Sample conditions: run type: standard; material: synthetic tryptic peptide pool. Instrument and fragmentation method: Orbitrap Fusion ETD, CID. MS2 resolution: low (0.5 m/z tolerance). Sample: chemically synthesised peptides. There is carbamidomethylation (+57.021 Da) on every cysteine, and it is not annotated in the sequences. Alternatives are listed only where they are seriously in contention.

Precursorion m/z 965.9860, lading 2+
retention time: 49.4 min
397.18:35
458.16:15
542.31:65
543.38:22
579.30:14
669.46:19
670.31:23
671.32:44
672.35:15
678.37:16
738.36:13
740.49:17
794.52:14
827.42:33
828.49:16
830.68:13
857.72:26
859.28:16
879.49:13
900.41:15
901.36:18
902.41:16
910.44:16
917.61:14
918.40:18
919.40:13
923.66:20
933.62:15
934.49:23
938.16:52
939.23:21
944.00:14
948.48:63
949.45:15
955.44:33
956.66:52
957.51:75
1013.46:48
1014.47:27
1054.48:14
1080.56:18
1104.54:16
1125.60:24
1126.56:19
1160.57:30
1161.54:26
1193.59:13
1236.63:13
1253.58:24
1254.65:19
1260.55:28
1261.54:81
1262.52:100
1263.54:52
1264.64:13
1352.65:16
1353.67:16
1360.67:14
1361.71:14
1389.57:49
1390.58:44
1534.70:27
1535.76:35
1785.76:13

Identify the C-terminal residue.
Lysine (K).

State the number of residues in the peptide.
17 amino acid residues.

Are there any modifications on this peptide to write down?
Yes, record oxidation on M1.

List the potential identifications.
M[Oxidation]YFLVTFGEGVEPANLK
Estimated confidence: near certain, 99%
Alternative assignments: none

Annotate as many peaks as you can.
458.16 (b3) | 542.31 (y5) | 543.38 (y5 M+1) | 670.31 (b5) | 671.32 (y6) | 672.35 (y6 M+1) | 827.42 (y8) | 828.49 (y8 M+1) | 900.41 (b7-H2O) | 901.36 (b7-NH3) | 918.40 (b7) | 919.40 (b7 M+1) | 1013.46 (y10) | 1014.47 (y10 M+1) | 1104.54 (b9) | 1160.57 (y11) | 1161.54 (b10) | 1260.55 (b11) | 1261.54 (y12) | 1360.67 (y13) | 1361.71 (y13 M+1) | 1389.57 (b12) | 1390.58 (b12 M+1)

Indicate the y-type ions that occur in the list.
y5, y6, y8, y10, y11, y12 and y13.

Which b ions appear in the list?
b3, b5, b7, b9, b10, b11 and b12.

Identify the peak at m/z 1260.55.
It is b11 at m/z 1260.55: the first 11 residues (MYFLVTFGEGV), charge 1+.